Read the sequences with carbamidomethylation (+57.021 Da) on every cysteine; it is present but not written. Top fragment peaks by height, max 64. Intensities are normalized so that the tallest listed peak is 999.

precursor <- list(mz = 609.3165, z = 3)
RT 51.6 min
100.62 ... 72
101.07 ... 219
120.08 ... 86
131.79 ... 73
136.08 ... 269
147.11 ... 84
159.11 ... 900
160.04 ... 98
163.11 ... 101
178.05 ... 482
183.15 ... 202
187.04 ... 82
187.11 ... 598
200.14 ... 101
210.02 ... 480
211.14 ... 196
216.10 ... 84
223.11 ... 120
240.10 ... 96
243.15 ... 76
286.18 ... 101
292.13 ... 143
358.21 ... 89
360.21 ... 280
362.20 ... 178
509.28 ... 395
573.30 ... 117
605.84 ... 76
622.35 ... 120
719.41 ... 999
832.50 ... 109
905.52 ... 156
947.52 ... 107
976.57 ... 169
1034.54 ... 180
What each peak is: y(1) (147.11), y(3) (362.20), y(4) (509.28), y(5) (622.35), y(6) (719.41), y(6)²⁺ (360.21), y(7) (832.50), y(8) (947.52), y(9) (1034.54), b(2) (187.11), b(3) (286.18), y(10)-NH3²⁺ (573.30), a(2) (159.11), internal LP-CO (183.15), internal LP (211.14), internal QS (216.10), internal YQ (292.13), internal PLF (358.21), imm(Q) (101.07), imm(F) (120.08), imm(Y) (136.08)
Assignment: SVVSYQQSDLPLFSQK
Probability: 0.99
Other possibilities: none in contention
Mods: none
Theoretical neutral mass: 1824.9258 Da
Matched intensity: 71%
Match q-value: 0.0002
Precursor neutral mass: 1824.928 Da
Order not shown by the fragments: S1-V2, S4-Q7, S14-Q15

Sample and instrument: The peptides result from digestion with trypsin. Peptides were fragmented with HCD and the spectra were recorded on Q Exactive.